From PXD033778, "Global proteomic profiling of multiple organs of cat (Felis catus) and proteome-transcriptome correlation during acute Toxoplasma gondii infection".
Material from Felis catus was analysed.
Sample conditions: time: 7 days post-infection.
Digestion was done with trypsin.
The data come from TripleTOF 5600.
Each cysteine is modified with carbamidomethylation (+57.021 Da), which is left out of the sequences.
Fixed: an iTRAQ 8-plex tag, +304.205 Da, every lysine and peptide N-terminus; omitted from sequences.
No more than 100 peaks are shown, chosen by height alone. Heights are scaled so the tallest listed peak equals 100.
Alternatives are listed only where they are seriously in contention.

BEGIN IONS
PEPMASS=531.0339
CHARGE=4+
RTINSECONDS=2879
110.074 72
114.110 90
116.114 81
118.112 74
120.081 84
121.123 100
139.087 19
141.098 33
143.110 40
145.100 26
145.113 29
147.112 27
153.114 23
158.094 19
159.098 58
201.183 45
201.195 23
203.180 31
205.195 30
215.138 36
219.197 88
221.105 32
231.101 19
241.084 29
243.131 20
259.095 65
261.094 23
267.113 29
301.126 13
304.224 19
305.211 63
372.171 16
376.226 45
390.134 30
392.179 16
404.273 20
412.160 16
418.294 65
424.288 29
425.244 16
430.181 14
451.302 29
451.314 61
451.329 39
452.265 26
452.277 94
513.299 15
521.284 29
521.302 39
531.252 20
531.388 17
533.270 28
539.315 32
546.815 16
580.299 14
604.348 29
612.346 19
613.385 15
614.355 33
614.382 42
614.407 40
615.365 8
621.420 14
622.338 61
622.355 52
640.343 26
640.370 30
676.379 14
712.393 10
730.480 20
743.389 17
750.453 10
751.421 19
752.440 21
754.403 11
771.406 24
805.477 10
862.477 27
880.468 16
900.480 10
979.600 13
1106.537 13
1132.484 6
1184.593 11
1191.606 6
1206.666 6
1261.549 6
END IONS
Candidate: FSTMEELVEHYK
Confidence: 0.99
Next best: none found
Modified residues: only the fixed ones
Formula: C82[13C]14H149N21[15N]2O28S
Calculated mass: 2120.1074 Da
Intensity explained: 34%
Bond coverage: 9 of 11
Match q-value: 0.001
From protein: Cytoplasmic protein (NCK1, A0ABI7Z6D3)
Taxon: Felis catus
Fragment ions:
110.07  Imm-H
114.11  tag reporter
116.11  tag reporter
118.11  tag reporter
305.21  cleaved tag
376.23  y3^2
390.13  internal-MEE
424.29  a1
451.31  y1
452.28  b1
521.30  b2-18
539.32  b2
546.82  y6^2
614.38  y2
622.36  b3-18
640.37  b3
771.41  b4
862.48  y4-18
880.47  y4